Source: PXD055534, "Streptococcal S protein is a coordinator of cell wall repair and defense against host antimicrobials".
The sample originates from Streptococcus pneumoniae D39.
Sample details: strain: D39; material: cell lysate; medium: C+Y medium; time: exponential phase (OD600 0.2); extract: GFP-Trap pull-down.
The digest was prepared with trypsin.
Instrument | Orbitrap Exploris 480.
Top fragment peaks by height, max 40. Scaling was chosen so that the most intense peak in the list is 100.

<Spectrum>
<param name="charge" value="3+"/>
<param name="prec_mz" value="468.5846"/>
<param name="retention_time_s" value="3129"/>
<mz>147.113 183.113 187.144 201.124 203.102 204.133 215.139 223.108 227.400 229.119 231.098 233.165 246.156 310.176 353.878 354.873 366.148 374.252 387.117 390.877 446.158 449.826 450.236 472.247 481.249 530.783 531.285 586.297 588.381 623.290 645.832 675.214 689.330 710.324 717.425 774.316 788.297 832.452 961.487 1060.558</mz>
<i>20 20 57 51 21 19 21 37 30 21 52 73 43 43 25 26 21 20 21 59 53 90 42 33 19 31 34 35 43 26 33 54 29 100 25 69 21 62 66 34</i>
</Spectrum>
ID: LTEVEDETIKAR
Probability: 0.99
Other candidates: none in contention
Chemical formula: C59H102N16O23
Monoisotopic mass: 1402.7304 Da
Precursor mass error: +1.1 ppm
Intensity explained: 35%
Bond coverage: 9 of 11
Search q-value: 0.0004
Protein: Membrane protein, putative (SPD_0751, A0A0H2ZPB0)
Residues: 140-151
Precursor neutral mass: 1402.732 Da
Residues the ladder does not order: T8-I9, A11-R12
Fragment assignments: 187.144 = a2, 215.139 = b2, 246.156 = y2, 374.252 = y3, 472.247 = y8-H2O++, 481.249 = y8++, 530.783 = y9++, 531.285 = y9++ isotope, 586.297 = y10-H2O++, 588.381 = y5, 645.832 = y11++, 717.425 = y6, 832.452 = y7, 961.487 = y8, 1060.558 = y9